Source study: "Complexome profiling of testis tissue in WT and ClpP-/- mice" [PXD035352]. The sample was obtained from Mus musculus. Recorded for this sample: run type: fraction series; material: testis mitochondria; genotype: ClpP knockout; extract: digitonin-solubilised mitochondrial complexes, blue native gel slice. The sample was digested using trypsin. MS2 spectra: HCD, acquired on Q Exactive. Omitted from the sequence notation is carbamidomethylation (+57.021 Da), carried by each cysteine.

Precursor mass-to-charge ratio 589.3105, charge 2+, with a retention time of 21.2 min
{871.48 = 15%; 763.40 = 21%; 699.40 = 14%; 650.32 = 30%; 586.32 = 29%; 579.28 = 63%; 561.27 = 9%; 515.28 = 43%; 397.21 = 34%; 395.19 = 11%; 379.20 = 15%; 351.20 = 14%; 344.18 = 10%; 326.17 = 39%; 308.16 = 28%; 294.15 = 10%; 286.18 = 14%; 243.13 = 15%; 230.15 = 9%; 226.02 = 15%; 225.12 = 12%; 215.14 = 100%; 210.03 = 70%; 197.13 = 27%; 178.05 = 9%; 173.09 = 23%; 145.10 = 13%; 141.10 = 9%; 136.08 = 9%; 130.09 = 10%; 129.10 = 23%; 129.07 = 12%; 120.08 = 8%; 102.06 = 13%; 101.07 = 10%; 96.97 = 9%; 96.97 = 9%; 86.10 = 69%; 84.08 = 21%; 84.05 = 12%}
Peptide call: EITALAPSTM[Oxidation]K
Match confidence: 0.99
Also possible: nothing close
Modifications: oxidation on M10; Elemental formula: C50H88N12O18S; Calculated mass: 1176.6060 Da; Matched intensity: 71%; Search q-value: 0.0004; Order not shown by the fragments: E1-I2, P7-S8, M10-K11
Interpreted peaks:
- E-H2O immonium, 84.05
- K-NH3 immonium, 84.08
- L/I immonium, 86.10
- a1, 102.06
- y1-H2O, 129.10
- y1-NH3, 130.09
- int(TA-CO), 145.10
- int(TA), 173.09
- a2, 215.14
- b2-H2O, 225.12
- y2-CH4SO, 230.15
- b2, 243.13
- int(ITA), 286.18
- y2, 294.15
- b3-H2O, 326.17
- b3, 344.18
- y3, 395.19
- b4-H2O, 397.21
- y5-CH4SO, 515.28
- y5-H2O, 561.27
- y5, 579.28
- y6-CH4SO, 586.32
- y6, 650.32
- y7-CH4SO, 699.40
- y7, 763.40